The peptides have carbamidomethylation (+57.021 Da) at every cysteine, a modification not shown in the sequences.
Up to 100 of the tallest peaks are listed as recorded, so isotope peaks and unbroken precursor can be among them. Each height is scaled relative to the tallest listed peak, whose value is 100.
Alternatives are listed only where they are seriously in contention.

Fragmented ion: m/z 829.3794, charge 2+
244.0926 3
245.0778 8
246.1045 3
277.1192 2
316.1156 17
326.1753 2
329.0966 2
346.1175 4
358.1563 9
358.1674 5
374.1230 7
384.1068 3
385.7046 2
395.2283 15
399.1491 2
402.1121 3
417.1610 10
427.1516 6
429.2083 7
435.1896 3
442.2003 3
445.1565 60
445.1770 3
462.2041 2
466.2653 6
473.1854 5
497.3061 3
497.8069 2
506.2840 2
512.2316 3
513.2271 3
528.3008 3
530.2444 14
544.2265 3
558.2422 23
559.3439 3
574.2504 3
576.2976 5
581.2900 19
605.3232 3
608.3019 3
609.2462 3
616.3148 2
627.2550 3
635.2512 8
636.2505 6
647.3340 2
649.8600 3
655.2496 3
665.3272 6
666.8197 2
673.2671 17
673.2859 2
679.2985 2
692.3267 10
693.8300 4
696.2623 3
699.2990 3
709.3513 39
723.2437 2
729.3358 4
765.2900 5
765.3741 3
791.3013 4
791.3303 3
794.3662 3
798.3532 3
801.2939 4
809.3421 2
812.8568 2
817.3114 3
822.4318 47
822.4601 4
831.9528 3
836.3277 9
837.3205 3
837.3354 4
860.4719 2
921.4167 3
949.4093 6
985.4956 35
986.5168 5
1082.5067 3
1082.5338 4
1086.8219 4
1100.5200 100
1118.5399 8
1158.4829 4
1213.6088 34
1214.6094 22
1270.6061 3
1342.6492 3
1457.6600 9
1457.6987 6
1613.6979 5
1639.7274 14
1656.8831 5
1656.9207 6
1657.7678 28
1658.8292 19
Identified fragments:
| m/z | ion |
|---|---|
| 395.2283 | y3 +FTK |
| 466.2653 | y4 +A |
| 581.2900 | y5 +D |
| 709.3513 | y6 +Q |
| 822.4318 | y7 +L |
| 985.4956 | y8 +Y |
| 1100.5200 | y9 +D |
| 1213.6088 | y10 +I |
| 1342.6492 | y11 +E |
| 1457.6987 | y12 +D |
| 729.3358 | y12 2+ |
| 316.1156 | b3 +AED |
| 445.1565 | b4 +E |
| 558.2422 | b5 +I |
| 673.2671 | b6 +D |
| 836.3277 | b7 +Y |
| 949.4093 | b8 +L |
| 692.3267 | y6-NH3 |
| 1082.5067 | y9-H2O |
| 427.1516 | b4-H2O |
| 655.2496 | b6-H2O |
| 417.1610 | a4 |
| 530.2444 | a5 |
| 921.4167 | a8 |
| 244.0926 | int(QD) |
| 245.0778 | int(ED) |
| 435.1896 | int(DAFT) |
| 473.1854 | int(DEID) |
| 837.3354 | b7 isotope |
| 1214.6094 | y10 isotope |
Sequences that fit:
1) AEDEIDYLQDAFTK (almost certain)
Chemical formula: C73H108N16O28 | Calculated monoisotopic mass: 1656.7519 Da | Error: -4.6 ppm | Cleavages seen: 10 of 13 | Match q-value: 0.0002 | Residues the ladder does not order: A1-E2, F12-K14

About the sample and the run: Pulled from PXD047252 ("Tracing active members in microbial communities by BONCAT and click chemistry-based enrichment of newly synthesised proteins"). Species listed for the study: Saccharomyces cerevisiae and Escherichia coli str. K-12 substr. W3110. Proteins were digested with trypsin. The instrument was Bruker Daltonics timsTOF series.